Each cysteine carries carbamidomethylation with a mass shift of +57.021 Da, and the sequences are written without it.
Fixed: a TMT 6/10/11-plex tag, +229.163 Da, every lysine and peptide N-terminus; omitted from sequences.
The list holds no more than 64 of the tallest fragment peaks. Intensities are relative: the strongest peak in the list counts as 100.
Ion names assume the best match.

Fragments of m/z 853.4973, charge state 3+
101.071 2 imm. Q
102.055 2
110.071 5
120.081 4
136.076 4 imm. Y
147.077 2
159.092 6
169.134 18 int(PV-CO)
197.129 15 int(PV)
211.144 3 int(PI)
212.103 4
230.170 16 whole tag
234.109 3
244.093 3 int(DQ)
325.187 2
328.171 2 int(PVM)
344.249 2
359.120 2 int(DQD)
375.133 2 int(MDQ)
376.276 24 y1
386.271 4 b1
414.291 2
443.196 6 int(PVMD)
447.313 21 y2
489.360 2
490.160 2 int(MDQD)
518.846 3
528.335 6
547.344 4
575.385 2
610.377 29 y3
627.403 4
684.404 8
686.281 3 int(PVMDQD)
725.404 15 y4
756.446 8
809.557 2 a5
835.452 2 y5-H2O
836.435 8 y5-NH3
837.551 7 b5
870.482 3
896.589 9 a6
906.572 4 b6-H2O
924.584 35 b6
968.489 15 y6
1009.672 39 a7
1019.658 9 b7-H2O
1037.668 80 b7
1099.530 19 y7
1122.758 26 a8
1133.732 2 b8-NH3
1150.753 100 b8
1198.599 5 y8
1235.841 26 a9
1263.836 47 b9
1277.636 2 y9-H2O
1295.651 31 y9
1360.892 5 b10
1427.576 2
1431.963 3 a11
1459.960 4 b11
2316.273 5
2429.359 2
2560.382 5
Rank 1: RPILQSLLLPVMDQDYAK 99%
Mods: only the fixed ones | Chemical formula: C111[13C]8H198N26[15N]2O31S | Share of listed intensity explained: 89% | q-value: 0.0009 | Source protein: ER membrane protein complex subunit 1 (EMC1, Q8N766) | Residues: 621-638 | Stretches of unproven order: P2-Q5, D13-Q14

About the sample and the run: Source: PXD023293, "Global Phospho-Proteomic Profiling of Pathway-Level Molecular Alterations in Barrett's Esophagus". Derived from Homo sapiens. The sample: material: esophageal biopsy; multiplexed: Barrett's esophagus, paired adjacent normal and non-Barrett's control biopsies. Digestion of the proteins employed trypsin. The measurements were made on Q Exactive HF-X. Multiply charged fragments may be listed at their singly charged m/z, since the data were charge-deconvoluted.